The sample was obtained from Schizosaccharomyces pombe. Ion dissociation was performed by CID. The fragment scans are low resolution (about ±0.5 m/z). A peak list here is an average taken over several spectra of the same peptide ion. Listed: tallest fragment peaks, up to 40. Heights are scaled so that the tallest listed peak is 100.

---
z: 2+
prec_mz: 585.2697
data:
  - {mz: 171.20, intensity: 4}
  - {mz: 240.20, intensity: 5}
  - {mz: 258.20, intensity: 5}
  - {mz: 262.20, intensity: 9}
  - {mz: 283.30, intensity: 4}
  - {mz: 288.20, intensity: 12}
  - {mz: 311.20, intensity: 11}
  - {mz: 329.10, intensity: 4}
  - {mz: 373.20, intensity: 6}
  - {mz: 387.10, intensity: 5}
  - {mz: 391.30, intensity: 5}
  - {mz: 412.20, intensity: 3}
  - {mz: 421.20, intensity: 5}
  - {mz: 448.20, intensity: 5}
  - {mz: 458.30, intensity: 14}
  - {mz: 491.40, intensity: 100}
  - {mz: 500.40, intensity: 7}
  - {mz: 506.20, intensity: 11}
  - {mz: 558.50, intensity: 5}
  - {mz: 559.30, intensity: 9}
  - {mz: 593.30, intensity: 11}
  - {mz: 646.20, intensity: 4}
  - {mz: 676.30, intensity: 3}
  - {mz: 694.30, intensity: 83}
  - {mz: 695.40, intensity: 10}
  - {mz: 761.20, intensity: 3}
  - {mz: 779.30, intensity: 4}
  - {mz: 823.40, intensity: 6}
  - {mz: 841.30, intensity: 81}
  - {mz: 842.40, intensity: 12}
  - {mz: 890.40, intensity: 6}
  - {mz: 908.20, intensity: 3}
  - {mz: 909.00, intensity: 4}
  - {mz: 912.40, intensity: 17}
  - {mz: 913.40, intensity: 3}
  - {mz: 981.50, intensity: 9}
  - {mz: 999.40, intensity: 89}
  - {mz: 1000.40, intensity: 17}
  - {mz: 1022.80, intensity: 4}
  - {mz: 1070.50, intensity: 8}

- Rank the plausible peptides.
  VASAFTSDEDK
Estimated confidence: 99%

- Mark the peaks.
  171.20 = b2, 240.20 = b3-H2O, 258.20 = b3, 262.20 = y2, 288.20 = y5-H2O++, 311.20 = b4-H2O, 329.10 = b4, 373.20 = y3-H2O, 391.30 = y3, 412.20 = y7-H2O++, 421.20 = y7++, 458.30 = b5-H2O, 491.40 = y9-H2O++, 500.40 = y9++, 506.20 = y4, 559.30 = b6-H2O, 593.30 = y5, 646.20 = b7-H2O, 676.30 = y6-H2O, 694.30 = y6, 695.40 = y6 isotope, 779.30 = b8, 823.40 = y7-H2O, 841.30 = y7, 842.40 = y7 isotope, 890.40 = b9-H2O, 912.40 = y8, 913.40 = y8 isotope, 981.50 = y9-H2O, 999.40 = y9, 1000.40 = y9 isotope, 1070.50 = y10

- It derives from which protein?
  Heat shock protein hsp9 (hsp9, P50519), residues 40 to 50.

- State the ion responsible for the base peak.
  At m/z 491.40 the ion is y9-H2O++, which denotes the last 9 residues (SAFTSDEDK), charge 2+ after loss of water.

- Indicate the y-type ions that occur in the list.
  y2, y3, y4, y5, y6, y7, y8, y9 and y10.